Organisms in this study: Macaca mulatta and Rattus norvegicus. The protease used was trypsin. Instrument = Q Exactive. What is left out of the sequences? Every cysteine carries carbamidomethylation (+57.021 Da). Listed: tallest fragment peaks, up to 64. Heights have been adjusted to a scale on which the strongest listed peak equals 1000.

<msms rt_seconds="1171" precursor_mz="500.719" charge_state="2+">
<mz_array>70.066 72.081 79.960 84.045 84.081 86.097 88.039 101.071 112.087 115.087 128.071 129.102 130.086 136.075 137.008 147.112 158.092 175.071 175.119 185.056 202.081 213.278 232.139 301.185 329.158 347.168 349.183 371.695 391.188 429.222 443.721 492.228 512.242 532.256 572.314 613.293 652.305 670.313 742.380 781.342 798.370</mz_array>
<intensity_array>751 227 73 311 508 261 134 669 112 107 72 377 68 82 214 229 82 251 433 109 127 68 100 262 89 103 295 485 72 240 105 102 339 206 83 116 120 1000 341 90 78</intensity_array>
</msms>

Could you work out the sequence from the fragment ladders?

The precursor ion (m/z 500.719, charge 2+) has a neutral mass of 999.423 Da.

Reading the y ions from the C-terminus, with water plus a proton (19.018) as the start:
y1 175.119: +156.101 = R
y3 349.183: +174.064 = tentatively S + S
y4 512.242: +163.059 = Y
y5 613.293: +101.051 = T
y6 670.313: +57.020 = G
y7 798.370: +128.057 = Q
The gap from the last y ion to the whole peptide (MH+) is 202.06, which corresponds to possibly A + M, or D + S (order not shown)

So far the sequence reads [202.06]QGTY[174.064]R, with masses in place of the unread parts.

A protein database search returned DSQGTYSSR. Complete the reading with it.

- DS: calculated 202.059, observed 202.06
- SS: calculated 174.064, observed 174.064
Whole peptide: calculated 999.426 Da, measured 999.423.

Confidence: almost certain
Fragment annotation: 175.12 = y1, 349.18 = y3, 512.24 = y4, 613.29 = y5, 670.31 = y6, 798.37 = y7, 158.09 = y1-17, 652.31 = y6-18, 781.34 = y7-17, 185.06 = b2-18, 88.04 = a1, 175.07 = a2, 84.05 = Imm-Q-17, 101.07 = Imm-Q, 112.09 = Imm-R-17, 136.08 = Imm-Y